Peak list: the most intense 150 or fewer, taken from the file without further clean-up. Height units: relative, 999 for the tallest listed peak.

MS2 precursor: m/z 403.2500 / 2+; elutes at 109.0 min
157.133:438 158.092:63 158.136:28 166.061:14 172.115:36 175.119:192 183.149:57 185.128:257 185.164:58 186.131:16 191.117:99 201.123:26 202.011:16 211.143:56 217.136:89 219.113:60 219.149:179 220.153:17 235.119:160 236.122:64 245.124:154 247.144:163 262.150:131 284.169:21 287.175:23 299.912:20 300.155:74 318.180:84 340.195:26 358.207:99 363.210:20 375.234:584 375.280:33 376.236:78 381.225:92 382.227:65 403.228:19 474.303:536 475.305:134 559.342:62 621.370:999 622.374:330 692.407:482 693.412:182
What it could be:
#1 LAFVLSR 0.99
Precursor mass error: -0.4 ppm
Share of listed intensity explained: 84%
Bond coverage: 6 of 6
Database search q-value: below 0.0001
Precursor neutral mass: 804.485 Da
Stretches of unproven order: none
Interpreted peaks:
y5: 621.370
y3: 375.234
y4: 474.303
y6: 692.407
a2: 157.133
y5+i: 622.374
b2: 185.128
y1: 175.119
y6+i: 693.412
int. FV-28: 219.149
int. FV: 247.144
y2-17: 245.124
y4+i: 475.305
y2: 262.150
int. AF-28: 191.117
y3-17: 358.207
int. AFV: 318.180
y3+i: 376.236
y1-17: 158.092
int. AF: 219.113
a2+i: 158.136
int. LS: 201.123
int. FV-28+i: 220.153
b2+i: 186.131

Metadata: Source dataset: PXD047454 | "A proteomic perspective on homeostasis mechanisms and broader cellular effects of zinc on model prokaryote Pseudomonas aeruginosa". Sample from Pseudomonas aeruginosa PAO1. Conditions of this sample: material: cells; medium: M9 minimal medium; time: 16 h (mid-log phase). Protein cleavage by trypsin. The data come from Q Exactive.